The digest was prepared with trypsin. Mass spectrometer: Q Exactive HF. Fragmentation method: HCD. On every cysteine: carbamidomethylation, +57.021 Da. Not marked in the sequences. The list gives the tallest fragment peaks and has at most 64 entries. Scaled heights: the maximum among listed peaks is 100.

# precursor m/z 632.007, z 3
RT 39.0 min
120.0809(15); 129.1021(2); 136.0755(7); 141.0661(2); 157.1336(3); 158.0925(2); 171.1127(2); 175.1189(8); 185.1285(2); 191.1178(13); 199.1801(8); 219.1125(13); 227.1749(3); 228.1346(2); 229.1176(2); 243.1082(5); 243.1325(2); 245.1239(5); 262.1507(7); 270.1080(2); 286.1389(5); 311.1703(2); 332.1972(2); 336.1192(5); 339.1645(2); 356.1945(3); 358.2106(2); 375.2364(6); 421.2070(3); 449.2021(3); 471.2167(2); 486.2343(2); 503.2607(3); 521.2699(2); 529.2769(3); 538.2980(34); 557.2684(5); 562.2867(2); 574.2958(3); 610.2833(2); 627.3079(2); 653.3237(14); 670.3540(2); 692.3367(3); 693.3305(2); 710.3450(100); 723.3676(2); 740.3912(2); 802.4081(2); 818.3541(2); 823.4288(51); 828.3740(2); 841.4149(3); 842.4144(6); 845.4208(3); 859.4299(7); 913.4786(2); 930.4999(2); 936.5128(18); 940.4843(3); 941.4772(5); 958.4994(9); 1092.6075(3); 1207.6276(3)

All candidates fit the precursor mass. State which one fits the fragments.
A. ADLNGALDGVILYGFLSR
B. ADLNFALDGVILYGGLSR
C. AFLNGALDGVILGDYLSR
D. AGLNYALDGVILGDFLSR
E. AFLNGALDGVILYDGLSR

AFLNGALDGVILGDYLSR, labeled C. Totals of matched b and y ions: 4 for A, 3 for B, 17 for C, 4 for D and 15 for E.

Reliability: 0.99
Peak identities: 120.0809 [imm. F], 136.0755 [imm. Y], 157.1336 [int AL-CO], 158.0925 [y1-NH3], 171.1127 [int LG], 175.1189 [y1], 185.1285 [int AL], 191.1178 [a2], 199.1801 [int IL-CO], 219.1125 [b2], 227.1749 [int IL], 228.1346 [int LN], 229.1176 [int LD], 243.1082 [int NGA], 245.1239 [y2-NH3], 262.1507 [y2], 286.1389 [int LDG], 332.1972 [b3], 336.1192 [int GDY], 356.1945 [int LNGA], 358.2106 [y3-NH3], 375.2364 [y3], 449.2021 [int LGDY], 486.2343 [b5-NH3], 503.2607 [b5], 521.2699 [y4-NH3], 538.2980 [y4], 557.2684 [b6-NH3], 574.2958 [b6], 653.3237 [y5], 670.3540 [b7-NH3], 692.3367 [y6-H2O], 710.3450 [y6], 802.4081 [b8], 823.4288 [y7], 841.4149 [b9-H2O], 859.4299 [b9], 930.4999 [a10], 936.5128 [y8], 940.4843 [b10-H2O], 941.4772 [b10-NH3], 958.4994 [b10], 1092.6075 [y10], 1207.6276 [y11]